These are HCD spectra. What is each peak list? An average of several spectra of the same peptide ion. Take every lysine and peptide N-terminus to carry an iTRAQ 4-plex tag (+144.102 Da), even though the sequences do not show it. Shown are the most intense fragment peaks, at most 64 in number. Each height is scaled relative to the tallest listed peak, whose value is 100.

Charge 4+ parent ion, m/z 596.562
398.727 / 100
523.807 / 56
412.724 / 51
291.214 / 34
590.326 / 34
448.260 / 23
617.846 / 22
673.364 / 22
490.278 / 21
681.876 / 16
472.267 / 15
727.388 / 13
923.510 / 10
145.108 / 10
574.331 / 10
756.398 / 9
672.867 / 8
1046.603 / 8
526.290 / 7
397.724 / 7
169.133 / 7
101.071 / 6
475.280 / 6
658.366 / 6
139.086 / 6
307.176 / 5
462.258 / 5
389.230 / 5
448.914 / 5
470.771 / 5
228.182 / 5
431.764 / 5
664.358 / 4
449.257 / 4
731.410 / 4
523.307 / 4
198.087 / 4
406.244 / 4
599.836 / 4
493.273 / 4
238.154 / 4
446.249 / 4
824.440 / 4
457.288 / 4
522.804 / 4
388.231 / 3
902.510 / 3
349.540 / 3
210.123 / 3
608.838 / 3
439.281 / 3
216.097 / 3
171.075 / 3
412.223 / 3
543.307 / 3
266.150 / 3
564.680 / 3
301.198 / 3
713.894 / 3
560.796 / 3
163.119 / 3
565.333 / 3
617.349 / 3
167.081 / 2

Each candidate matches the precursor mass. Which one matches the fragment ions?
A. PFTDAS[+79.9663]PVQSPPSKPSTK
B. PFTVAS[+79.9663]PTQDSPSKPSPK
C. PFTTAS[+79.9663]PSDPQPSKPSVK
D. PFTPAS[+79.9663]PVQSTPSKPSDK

D

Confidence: 0.99
Matched peaks: 101.071: immonium Q, 145.108: whole tag, 198.087: internal-QS-H2O, 216.097: internal-QS, 291.214: y1, 349.540: y7+++, 388.231: y2-H2O, 389.230: b2, 406.244: y2, 412.223: internal-PVQS, 431.764: y5++, 439.281: internal-PSK-H2O, 457.288: internal-PSK, 472.267: b3-H2O, 475.280: y6++, 490.278: b3, 493.273: y3, 523.807: y7++, 574.331: y8++, 590.326: y4, 608.838: y9-H2O++, 617.846: y9++, 658.366: b5, 672.867: y10-H2O++, 673.364: y10-NH3++, 681.876: y10++, 727.388: b6-H3PO4, 731.410: y11++, 756.398: internal-PSKPSD, 824.440: b7-H3PO4, 923.510: b8-H3PO4, 1046.603: y7